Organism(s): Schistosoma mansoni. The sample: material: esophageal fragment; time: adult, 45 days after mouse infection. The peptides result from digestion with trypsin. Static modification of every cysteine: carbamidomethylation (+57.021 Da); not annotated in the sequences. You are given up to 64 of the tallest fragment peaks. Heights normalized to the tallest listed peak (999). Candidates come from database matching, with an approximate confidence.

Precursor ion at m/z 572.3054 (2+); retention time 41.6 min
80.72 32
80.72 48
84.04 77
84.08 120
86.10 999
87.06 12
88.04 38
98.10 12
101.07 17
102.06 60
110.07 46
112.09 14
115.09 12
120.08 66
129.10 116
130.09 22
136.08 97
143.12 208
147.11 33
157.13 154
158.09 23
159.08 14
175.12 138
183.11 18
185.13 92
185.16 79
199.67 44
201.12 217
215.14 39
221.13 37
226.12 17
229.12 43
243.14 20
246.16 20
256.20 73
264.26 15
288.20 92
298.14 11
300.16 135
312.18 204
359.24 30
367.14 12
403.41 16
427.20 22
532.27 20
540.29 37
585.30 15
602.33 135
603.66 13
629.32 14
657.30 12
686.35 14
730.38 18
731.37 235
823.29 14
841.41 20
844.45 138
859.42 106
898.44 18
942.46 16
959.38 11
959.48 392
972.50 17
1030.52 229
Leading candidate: IADIENEIAR (secure)
Mods: none; Molecular formula: C48H82N14O18; Calculated mass: 1142.5932 Da; Precursor error: +2.7 ppm; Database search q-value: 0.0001; Taxon: Schistosoma mansoni; Order not fixed by the main ion series: N6-E7
Fragment matches: imm. E-H2O = 84.04 | imm. L/I = 86.10 | imm. N = 87.06 | imm. D = 88.04 | imm. E = 102.06 | imm. R-NH3 = 112.09 | a2 = 157.13 | y1-NH3 = 158.09 | y1 = 175.12 | b2 = 185.13 | internal DI-CO = 201.12 | internal IE-CO = 215.14 | internal DI = 229.12 | internal IE = 243.14 | y2 = 246.16 | b3 = 300.16 | y3 = 359.24 | y5-NH3 = 585.30 | y5 = 602.33 | y6 = 731.37 | y7 = 844.45 | b8 = 898.44 | y8-NH3 = 942.46 | y8 = 959.48 | y9 = 1030.52